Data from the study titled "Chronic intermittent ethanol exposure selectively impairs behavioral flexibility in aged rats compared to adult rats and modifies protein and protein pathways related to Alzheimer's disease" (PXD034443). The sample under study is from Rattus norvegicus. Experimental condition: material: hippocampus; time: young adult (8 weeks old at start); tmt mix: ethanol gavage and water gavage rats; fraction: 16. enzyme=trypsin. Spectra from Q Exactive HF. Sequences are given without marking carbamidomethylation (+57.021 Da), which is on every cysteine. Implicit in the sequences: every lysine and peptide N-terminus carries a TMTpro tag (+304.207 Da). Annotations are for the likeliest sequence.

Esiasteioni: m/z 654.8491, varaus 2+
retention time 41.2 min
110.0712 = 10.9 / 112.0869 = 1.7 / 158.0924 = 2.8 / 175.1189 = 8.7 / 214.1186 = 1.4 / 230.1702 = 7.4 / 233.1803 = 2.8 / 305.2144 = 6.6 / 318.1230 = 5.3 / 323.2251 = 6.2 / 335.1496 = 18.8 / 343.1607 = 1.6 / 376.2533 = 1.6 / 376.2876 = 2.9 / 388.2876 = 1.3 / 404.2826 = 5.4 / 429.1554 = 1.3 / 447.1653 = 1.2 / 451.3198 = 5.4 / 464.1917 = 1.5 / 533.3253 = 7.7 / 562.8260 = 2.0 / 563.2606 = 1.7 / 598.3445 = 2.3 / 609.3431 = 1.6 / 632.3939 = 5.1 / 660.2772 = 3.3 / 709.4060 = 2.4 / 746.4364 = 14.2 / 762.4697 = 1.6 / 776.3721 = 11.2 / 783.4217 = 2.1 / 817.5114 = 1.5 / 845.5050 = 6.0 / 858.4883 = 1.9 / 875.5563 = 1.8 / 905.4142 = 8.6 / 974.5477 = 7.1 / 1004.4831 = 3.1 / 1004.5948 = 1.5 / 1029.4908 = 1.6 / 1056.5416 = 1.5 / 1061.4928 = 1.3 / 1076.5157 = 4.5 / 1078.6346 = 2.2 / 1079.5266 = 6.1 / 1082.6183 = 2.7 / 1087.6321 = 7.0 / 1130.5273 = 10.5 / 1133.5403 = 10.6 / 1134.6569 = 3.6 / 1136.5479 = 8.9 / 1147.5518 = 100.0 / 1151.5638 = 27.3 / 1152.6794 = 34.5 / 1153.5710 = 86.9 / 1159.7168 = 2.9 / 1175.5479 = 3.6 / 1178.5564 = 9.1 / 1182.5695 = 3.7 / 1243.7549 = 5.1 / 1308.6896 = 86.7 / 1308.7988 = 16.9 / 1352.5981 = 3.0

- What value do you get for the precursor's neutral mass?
  By the relation M = (m/z − 1.00728) × 2, M is 1307.684 Da.

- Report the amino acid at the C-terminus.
  Arginine [R].

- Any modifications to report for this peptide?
  No, none.

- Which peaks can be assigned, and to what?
  112.0869	immonium R-17
158.0924	y1-17
175.1189	y1
305.2144	intact tag
318.1230	y2-17
335.1496	y2
376.2876	a1
404.2826	b1
447.1653	y3-17
464.1917	y3
533.3253	b2
563.2606	y4
632.3939	b3
660.2772	y5-17
746.4364	b4
776.3721	y6
817.5114	a5
845.5050	b5
905.4142	y7
974.5477	b6
1308.6896	prec

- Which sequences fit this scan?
  VEVNVECR
How sure: 99%

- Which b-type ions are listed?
  b1, b2, b3, b4, b5 and b6.

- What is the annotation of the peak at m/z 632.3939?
  That peak, m/z 632.3939, is b3: the first 3 residues (VEV), charge 1+.

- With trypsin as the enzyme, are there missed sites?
  Missed cleavages: none.

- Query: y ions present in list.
  y1, y2, y3, y4, y6 and y7.